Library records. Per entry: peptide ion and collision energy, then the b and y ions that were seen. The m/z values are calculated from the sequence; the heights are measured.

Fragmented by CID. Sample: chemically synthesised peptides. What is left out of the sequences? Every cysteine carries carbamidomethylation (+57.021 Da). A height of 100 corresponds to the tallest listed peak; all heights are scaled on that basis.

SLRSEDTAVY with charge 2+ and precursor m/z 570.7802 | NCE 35
182.08	11	y1
201.12	1	b2
281.15	8	y2
287.15	1	b5++
352.19	1	y3
357.22	2	b3
395.19	1	b7++
430.71	16	b8++
444.26	1	b4
453.23	1	y4
470.72	1	y8++
480.24	100	b9++
527.26	1	y9++
573.30	1	b5
688.33	3	b6
697.30	1	y6
784.34	1	y7
789.37	2	b7
860.41	36	b8
940.44	1	y8
959.48	41	b9

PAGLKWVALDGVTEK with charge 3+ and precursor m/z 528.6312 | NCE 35
147.11	1	y1
169.10	7	b2
189.11	52	y3++
226.12	8	b3
234.15	1	b5++
267.15	2	y5++
276.16	4	y2
324.66	2	y6++
327.19	8	b6++
339.20	18	b4
376.73	47	b7++
377.20	47	y3
381.21	9	y7++
412.24	25	b8++
416.72	7	y8++
466.26	10	y9++
467.30	16	b5
468.79	21	b9++
476.27	17	y4
533.29	15	y5
554.81	7	b11++
559.30	6	y10++
604.35	4	b12++
623.35	14	y11++
648.32	100	y6
653.38	16	b6
679.89	4	y12++
708.40	96	y13++
719.39	3	b14++
743.92	75	y14++
752.45	14	b7
761.40	59	y7
823.48	24	b8
832.44	61	y8
931.51	13	y9
936.57	3	b9
1051.59	1	b10
1108.61	1	b11
1117.59	7	y10
1207.68	1	b12

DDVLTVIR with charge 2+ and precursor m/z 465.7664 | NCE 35
175.12	5	y1
231.06	12	b2
288.20	12	y2
301.21	2	y5++
330.13	52	b3
350.74	7	y6++
387.27	21	y3
408.25	3	y7++
443.21	49	b4
488.32	79	y4
544.26	14	b5
601.40	100	y5
643.33	5	b6
700.47	22	y6
756.41	5	b7
815.50	1	y7

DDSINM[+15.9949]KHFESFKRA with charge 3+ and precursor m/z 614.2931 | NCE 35
231.06	15	b2
246.16	2	y2
261.16	1	y4++
304.68	4	y5++
318.09	10	b3
369.20	6	y6++
374.25	5	y3
431.18	3	b4
442.73	17	y7++
479.21	5	b8++
511.26	35	y8++
521.32	19	y4
545.22	7	b5
552.74	41	b9++
575.31	14	y9++
608.35	24	y5
617.26	4	b10++
648.83	15	y10++
660.78	3	b11++
692.26	5	b6
705.85	100	y11++
734.31	4	b12++
737.39	33	y6
762.39	29	y12++
798.36	8	b13++
805.91	21	y13++
820.35	8	b7
863.42	3	y14++
876.41	6	b14++
884.46	23	y7
957.41	1	b8
1021.52	9	y8
1104.48	1	b9
1149.62	1	y9
1233.52	1	b10
1296.65	1	y10
1320.55	1	b11
1467.62	1	b12

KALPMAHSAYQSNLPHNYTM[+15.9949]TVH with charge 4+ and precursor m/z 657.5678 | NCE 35
200.14	1	b2
255.15	2	y2
271.16	1	b5++
279.49	1	b8+++
302.64	1	y5++
313.22	5	b3
340.15	1	y8+++
356.19	2	y3
375.21	13	b7++
384.17	2	y6++
400.21	1	b11+++
410.20	6	y10+++
410.28	6	b4
418.73	11	b8++
429.22	1	b12+++
441.19	1	y7++
448.21	1	y11+++
454.24	15	b9++
467.23	1	b13+++
503.23	1	y4
504.93	2	b14+++
509.72	3	y8++
519.91	1	y13+++
535.78	14	b10++
537.28	1	b15+++
541.32	2	b5
558.25	35	y9++
574.26	6	y14+++
582.96	11	b16+++
599.81	9	b11++
604.28	6	y5
612.35	14	b6
614.79	9	y10++
620.98	15	b17+++
626.95	4	y16+++
643.32	6	b12++
671.81	2	y11++
672.64	8	y17+++
675.33	2	b18+++
696.32	5	y18+++
700.34	11	b13++
715.33	22	y12++
749.41	10	b7
756.89	21	b14++
758.03	16	b20+++
767.34	31	y6
772.35	100	y20+++
779.36	10	y13++
805.41	6	b15++
810.04	60	y21+++
833.72	36	y22+++
836.44	2	b8
860.89	45	y14++
873.94	2	b16++
881.38	11	y7
896.41	28	y15++
907.48	4	b9
930.96	7	b17++
939.93	43	y16++
1008.46	6	y17++
1012.49	2	b18++
1018.44	3	y8
1043.97	3	y18++
1063.02	4	b19++
1070.55	2	b10
1109.49	1	y19++
1115.49	17	y9
1136.54	3	b20++
1158.02	4	y20++
1187.06	4	b21++
1198.60	1	b11
1228.58	1	y10
1285.64	1	b12
1342.62	1	y11
1429.65	1	y12
1512.76	1	b14
1557.71	1	y13

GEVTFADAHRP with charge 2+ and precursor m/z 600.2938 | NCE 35
187.07	4	b2
272.17	11	y2
286.14	5	b3
298.15	1	y5++
333.67	1	y6++
387.19	7	b4
407.20	6	y7++
409.23	13	y3
457.73	14	y8++
480.27	20	y4
507.26	30	y9++
534.26	6	b5
542.76	100	b10++
595.29	10	y5
666.33	26	y6
720.32	2	b7
791.36	2	b8
813.40	18	y7
914.45	14	y8
928.42	7	b9
1013.52	2	y9
1084.52	2	b10

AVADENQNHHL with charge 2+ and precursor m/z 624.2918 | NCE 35
171.11	1	b2
242.15	2	b3
269.16	5	y2
324.66	1	y5++
357.18	4	b4
381.69	2	y6++
406.22	4	y3
446.21	9	y7++
486.22	5	b5
490.22	1	b9++
503.72	23	y8++
520.26	8	y4
539.24	100	y9++
558.74	15	b10++
588.77	8	y10++
600.26	2	b6
648.32	3	y5
728.32	3	b7
762.36	17	y6
842.36	1	b8
891.41	12	y7
979.42	3	b9
1006.43	11	y8
1077.47	17	y9
1116.48	1	b10